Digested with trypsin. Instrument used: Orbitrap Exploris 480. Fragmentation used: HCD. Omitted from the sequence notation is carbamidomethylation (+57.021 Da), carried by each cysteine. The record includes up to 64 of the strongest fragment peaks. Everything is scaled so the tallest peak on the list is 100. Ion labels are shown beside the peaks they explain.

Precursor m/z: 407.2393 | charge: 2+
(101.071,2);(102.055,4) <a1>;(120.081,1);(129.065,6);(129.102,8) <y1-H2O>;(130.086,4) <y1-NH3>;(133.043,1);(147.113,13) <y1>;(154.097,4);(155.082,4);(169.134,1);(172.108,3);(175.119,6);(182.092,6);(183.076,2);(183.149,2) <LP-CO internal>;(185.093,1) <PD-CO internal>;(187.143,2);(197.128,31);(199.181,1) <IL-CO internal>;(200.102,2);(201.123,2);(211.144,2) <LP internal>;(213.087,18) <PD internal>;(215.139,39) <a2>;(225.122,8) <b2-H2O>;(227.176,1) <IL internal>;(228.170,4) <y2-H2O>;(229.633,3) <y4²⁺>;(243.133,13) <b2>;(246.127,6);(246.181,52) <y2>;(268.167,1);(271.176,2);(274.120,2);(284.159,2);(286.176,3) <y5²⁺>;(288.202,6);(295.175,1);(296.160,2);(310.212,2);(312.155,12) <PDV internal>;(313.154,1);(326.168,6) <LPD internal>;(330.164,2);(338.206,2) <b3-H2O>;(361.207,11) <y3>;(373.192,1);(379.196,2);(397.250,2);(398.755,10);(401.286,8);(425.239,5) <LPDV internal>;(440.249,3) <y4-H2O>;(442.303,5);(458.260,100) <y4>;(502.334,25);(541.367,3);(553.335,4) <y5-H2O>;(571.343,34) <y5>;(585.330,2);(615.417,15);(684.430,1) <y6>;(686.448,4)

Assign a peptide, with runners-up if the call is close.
{"EILPDVK": "98%"}

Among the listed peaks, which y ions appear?
y1, y2, y3, y4, y5 and y6.

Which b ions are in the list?
b2.